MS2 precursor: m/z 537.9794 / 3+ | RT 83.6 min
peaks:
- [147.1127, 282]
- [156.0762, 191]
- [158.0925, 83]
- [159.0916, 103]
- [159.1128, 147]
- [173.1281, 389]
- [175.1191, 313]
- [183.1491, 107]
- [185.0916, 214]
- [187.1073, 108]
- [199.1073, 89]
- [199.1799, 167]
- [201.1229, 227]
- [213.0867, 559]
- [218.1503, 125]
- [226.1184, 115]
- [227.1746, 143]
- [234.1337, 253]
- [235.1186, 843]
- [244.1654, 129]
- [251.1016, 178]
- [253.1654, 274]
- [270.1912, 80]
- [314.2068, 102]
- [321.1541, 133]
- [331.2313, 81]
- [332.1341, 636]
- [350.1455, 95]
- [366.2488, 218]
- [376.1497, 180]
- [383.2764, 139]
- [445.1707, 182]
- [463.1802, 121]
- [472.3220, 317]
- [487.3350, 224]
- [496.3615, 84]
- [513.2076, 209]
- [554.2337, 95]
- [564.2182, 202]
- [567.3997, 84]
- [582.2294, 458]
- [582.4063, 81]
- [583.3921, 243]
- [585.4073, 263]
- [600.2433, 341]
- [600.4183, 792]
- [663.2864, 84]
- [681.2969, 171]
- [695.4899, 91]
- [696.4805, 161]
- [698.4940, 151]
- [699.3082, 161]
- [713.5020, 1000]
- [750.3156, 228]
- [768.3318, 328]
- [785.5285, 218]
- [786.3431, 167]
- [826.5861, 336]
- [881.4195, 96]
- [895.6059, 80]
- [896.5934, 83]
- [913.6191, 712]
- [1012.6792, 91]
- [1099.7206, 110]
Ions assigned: y1 147.11, internal SV-CO 159.11, internal PD-CO 185.09, internal SV 187.11, internal LL-CO 199.18, y2-NH3 201.12, internal PD 213.09, y2 218.15, internal LL 227.17, b2 235.12, internal YS 251.10, internal LR 270.19, y3-NH3 314.21, y3 331.23, b3-H2O 332.13, b3 350.15, internal PDY 376.15, internal LLR 383.28, internal PDYS 463.18, y4 487.34, internal LLLR 496.36, b4 513.21, b5-H2O 582.23, y5-NH3 583.39, b5 600.24, y5 600.42, b6-H2O 681.30, y6-NH3 696.48, b6 699.31, y6 713.50, b7-H2O 768.33, b7 786.34, y7 826.59, b8-H2O 881.42, y8-H2O 895.61, y8-NH3 896.59, y8 913.62, y9 1012.68, y10 1099.72
What it could be: {"HPDYSVSLLLRIAK": "very high, 99%"}
Precursor error: +1.2 ppm; Matched intensity: 70%; Cleavages seen: 12 of 13; Neutral mass: 1610.916 Da

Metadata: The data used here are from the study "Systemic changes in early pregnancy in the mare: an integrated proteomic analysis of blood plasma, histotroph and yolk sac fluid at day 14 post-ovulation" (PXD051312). The sample under study is from Equus caballus. Proteins were digested with trypsin. Frag. method: HCD.